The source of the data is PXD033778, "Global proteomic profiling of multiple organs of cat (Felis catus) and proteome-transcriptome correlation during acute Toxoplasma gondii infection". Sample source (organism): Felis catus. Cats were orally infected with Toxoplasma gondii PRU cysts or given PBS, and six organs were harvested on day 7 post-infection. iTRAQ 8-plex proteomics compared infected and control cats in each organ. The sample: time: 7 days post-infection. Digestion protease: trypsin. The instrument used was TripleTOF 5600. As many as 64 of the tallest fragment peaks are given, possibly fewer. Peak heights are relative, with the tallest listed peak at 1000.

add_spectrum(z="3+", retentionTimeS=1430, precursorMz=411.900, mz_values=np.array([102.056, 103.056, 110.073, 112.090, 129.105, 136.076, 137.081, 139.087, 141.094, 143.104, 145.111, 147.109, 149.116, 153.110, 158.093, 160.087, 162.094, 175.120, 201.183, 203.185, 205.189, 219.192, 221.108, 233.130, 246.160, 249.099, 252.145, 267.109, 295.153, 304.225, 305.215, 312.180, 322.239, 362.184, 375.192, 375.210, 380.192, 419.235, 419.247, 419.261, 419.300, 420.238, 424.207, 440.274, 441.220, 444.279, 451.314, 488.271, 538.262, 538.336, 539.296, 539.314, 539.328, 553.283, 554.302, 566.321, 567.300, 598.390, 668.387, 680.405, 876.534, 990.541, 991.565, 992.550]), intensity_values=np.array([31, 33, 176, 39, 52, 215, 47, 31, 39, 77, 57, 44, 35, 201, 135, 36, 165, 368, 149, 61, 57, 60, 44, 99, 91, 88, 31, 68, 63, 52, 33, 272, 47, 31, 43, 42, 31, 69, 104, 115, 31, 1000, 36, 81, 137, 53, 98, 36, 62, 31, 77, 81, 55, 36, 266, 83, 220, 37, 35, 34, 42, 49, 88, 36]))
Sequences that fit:
1. (+304.21)-DFLLEHR: secure, 99%
Elemental formula: C49[13C]7H88N15[15N]O15
Calculated mass: 1232.6820 Da
Bond coverage: 6 of 6
Taxon: Felis catus
Neutral mass: 1232.678 Da
Identified fragments: 102.056 = imm E | 110.073 = imm H | 158.093 = y1-17 | 175.120 = y1 | 249.099 = internal EH-18 | 267.109 = internal EH | 295.153 = y2-17 | 312.180 = y2 | 362.184 = internal LEH-18 | 380.192 = internal LEH | 420.238 = b1 | 441.220 = y3 | 539.314 = a2 | 554.302 = y4 | 567.300 = b2 | 680.405 = b3